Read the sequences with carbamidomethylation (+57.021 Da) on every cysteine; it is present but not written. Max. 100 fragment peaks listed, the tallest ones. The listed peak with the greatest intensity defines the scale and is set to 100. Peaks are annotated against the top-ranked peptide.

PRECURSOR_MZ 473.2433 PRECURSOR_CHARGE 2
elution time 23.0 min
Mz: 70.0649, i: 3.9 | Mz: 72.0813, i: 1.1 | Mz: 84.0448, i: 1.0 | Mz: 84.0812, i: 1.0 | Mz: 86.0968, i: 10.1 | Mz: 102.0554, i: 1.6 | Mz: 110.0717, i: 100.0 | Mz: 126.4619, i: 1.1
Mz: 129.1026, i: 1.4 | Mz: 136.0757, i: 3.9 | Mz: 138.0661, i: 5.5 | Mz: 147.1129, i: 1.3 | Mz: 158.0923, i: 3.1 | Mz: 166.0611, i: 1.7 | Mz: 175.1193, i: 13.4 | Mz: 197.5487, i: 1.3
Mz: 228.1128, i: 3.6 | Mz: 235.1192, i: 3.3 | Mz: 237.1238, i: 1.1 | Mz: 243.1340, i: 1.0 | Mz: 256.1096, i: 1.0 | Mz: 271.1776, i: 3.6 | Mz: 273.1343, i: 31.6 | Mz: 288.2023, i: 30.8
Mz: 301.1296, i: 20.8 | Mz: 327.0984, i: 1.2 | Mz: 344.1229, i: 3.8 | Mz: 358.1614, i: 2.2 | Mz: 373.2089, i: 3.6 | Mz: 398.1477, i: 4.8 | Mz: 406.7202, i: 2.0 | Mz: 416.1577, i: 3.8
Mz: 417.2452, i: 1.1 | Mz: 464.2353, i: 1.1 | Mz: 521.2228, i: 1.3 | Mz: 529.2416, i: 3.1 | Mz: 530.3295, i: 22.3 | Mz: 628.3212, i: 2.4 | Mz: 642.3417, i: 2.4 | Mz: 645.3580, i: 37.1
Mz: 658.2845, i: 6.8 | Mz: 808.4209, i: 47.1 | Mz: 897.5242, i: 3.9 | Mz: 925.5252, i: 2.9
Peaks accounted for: 175.1193 y1 | 288.2023 y2 | 417.2452 y3 | 530.3295 y4 | 645.3580 y5 | 808.4209 y6 | 301.1296 b2 | 416.1577 b3 | 529.2416 b4 | 658.2845 b5 | 158.0923 y1-NH3 | 271.1776 y2-NH3 | 398.1477 b3-H2O | 273.1343 a2 | 464.2353 precursor-H2O 2+ | 243.1340 LE internal | 358.1614 DLE internal | 521.2228 YDLE internal | 84.0448 immonium E-H2O | 86.0968 immonium L/I | 102.0554 immonium E | 110.0717 immonium H | 136.0757 immonium Y
Interpretation: HYDLEIR (confidence 99%)
Formula: C42H64N12O13
Precursor mass error: +0.5 ppm
Explained intensity: 88%
Cleavages seen: 6 of 6
Protein match: Leukotriene A-4 hydrolase homolog (SMACR_09169, A0A8S9A0X3)
Position in protein: 153-159
Neutral mass: 944.472 Da

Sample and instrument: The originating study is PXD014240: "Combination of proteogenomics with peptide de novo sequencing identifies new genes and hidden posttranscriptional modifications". Material from Sordaria macrospora was analysed. Experimental condition: strain: R19027 (wild type); genotype: wild type; genome: PRJNA391581; material: mycelium; time: 7 days; medium: BMM liquid medium; method: trypsin digestion, pH 8. Proteins were proteolysed with trypsin.